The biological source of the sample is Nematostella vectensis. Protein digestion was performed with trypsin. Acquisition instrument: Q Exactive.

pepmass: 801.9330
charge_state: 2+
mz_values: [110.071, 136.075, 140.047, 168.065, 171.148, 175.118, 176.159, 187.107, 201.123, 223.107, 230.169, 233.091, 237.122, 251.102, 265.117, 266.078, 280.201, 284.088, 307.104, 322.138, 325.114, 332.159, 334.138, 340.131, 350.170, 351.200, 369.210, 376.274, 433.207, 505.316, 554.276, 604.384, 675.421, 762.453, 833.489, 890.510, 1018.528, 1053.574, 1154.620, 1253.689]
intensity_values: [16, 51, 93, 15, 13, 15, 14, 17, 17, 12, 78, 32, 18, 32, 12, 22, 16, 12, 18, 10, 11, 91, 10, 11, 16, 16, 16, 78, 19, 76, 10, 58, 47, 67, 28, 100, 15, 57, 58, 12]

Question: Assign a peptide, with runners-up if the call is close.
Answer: YSVVTYGASAVEK[TMT6plex]
Est. probability: 0.99

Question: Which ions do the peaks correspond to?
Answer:
imm(Y)	136.075
int SV	187.107
int VT	201.123
a2	223.107
intact tag	230.169
b2-H2O	233.091
int TY-CO	237.122
b2	251.102
int TY	265.117
int TYG	322.138
b3-H2O	332.159
b3	350.170
y1	376.274
y2	505.316
y3	604.384
y4	675.421
y5	762.453
y6	833.489
y7	890.510
y8	1053.574
y9	1154.620
y10	1253.689

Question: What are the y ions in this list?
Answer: y1, y2, y3, y4, y5, y6, y7, y8, y9 and y10.